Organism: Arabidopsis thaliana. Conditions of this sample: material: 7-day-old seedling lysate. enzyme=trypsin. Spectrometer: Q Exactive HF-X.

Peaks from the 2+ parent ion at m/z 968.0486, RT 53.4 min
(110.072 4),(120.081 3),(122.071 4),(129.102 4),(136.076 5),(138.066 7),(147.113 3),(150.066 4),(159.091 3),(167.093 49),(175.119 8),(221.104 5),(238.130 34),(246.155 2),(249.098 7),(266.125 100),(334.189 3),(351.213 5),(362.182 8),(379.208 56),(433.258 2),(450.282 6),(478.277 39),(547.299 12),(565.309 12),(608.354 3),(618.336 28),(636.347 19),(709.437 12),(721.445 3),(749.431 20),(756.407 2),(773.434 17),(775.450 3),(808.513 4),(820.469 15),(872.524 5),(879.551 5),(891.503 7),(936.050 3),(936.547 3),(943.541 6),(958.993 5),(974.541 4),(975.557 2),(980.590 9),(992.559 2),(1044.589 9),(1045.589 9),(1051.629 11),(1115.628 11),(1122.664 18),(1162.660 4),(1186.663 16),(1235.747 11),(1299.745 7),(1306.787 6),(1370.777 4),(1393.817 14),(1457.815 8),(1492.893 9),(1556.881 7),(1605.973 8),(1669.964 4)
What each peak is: 175.119: y1 | 246.155: y2 | 773.434: y7 | 943.541: y9 | 1044.589: y10 | 1115.628: y11 | 1186.663: y12 | 1299.745: y13 | 1370.777: y14 | 1457.815: y15 | 1556.881: y16 | 1669.964: y17 | 266.125: b2 | 379.208: b3 | 478.277: b4 | 565.309: b5 | 636.347: b6 | 749.431: b7 | 820.469: b8 | 891.503: b9 | 992.559: b10 | 1162.660: b12 | 709.437: y7-CH4SO | 756.407: y7-NH3 | 980.590: y10-CH4SO | 1051.629: y11-CH4SO | 1122.664: y12-CH4SO | 1235.747: y13-CH4SO | 1306.787: y14-CH4SO | 1393.817: y15-CH4SO | 1492.893: y16-CH4SO | 1605.973: y17-CH4SO | 547.299: b5-H2O | 618.336: b6-H2O | 974.541: b10-H2O | 1045.589: b11-H2O | 167.093: a1 | 238.130: a2 | 351.213: a3 | 450.282: a4 | 608.354: a6 | 936.050: parent-CH4SO++ | 110.072: immonium H | 936.547: parent-CH4SO++ isotope
Rank 1: (cam)-HAIVSAIAATAVPALVM(ox)AR [45%] / H(cam)AIVSAIAATAVPALVM(ox)AR [20%]
Too few site-determining ions to place the modification firmly.